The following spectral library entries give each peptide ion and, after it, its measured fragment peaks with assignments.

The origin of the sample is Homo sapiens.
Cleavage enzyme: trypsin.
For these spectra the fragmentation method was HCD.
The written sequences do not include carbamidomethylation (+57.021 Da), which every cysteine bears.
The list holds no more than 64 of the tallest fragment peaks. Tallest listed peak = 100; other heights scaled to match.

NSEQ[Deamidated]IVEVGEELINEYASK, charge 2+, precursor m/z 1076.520
201.123	15	internal-VE-CO
202.081	6	b2
216.096	7	?
226.119	7	?
229.117	6	internal-VE
240.134	9	?
251.105	6	?
258.145	9	?
277.600	8	?
320.695	6	?
327.521	10	?
327.554	6	?
331.126	9	b3
354.177	6	?
412.186	9	?
460.167	44	b4
468.246	9	y4
472.276	37	?
573.250	26	b5
582.291	9	?
635.337	10	?
651.990	8	?
655.303	10	b6-NH3
672.314	13	b6
684.197	9	?
711.332	35	y6
814.996	10	?
824.422	9	y7
872.475	8	?
1196.571	11	?
1201.616	12	?
1252.602	100	y11
1351.667	41	y12
1413.632	15	?
1480.714	56	y13
1481.690	25	?
1526.792	41	?
1579.769	52	y14
2173.230	10	?
Estimated confidence: near certain, 98%